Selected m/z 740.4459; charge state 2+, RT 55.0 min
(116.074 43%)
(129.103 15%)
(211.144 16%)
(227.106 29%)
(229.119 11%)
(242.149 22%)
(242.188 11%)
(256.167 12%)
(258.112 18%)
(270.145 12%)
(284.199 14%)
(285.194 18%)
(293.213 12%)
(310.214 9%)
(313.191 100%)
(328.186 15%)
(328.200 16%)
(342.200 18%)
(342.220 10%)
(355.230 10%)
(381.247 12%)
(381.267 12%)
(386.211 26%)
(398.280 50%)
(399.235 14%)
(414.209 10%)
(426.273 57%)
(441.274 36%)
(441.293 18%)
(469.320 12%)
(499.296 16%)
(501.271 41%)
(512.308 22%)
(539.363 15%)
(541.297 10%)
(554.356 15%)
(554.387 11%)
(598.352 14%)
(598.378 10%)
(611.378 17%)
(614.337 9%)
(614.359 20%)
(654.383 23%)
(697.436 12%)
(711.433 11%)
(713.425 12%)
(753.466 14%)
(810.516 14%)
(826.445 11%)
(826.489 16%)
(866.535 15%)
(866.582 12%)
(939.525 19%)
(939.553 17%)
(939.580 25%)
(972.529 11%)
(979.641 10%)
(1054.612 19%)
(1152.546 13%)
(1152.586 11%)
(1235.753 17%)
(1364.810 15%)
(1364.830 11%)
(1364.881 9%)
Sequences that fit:
#1 AAIGIIDIVLKQEP	99%
Mods: none | Molecular formula: C68H118N16O20 | Monoisotopic mass: 1478.8708 Da | Intensity explained: 58% | Bond coverage: 11 of 13
Fragment assignments:
y_1 116.074
y_4 501.271
y_5 614.359
y_6 713.425
y_7 826.489
y_9 1054.612
b_3 256.167
b_4 313.191
b_5 426.273
b_6 539.363
b_7 654.383
b_9 866.535
b_10 979.641
b_11^2 554.356
b_12 1235.753
b_13 1364.810
y_2-H2O 227.106
a_4 285.194
a_5 398.280
int AIG 242.149
int IGI 284.199
int DIV 328.186
int IID 342.200
int KQE 386.211
int IDIV 441.274
int VLKQ 469.320
int LKQE 499.296

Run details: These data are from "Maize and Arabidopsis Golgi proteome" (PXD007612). Species listed for the study: Arabidopsis thaliana and Zea mays. Sucrose-gradient flotation centrifugation of membranes, optional free-flow electrophoresis fractionation, acetone precipitation, overnight trypsin digestion; nanoLC on C18 ChromXP trap and analytical columns (120 min) coupled to a TripleTOF 5600 plus. Cleaved with trypsin. The mass spectrometer used for acquisition was TripleTOF 5600.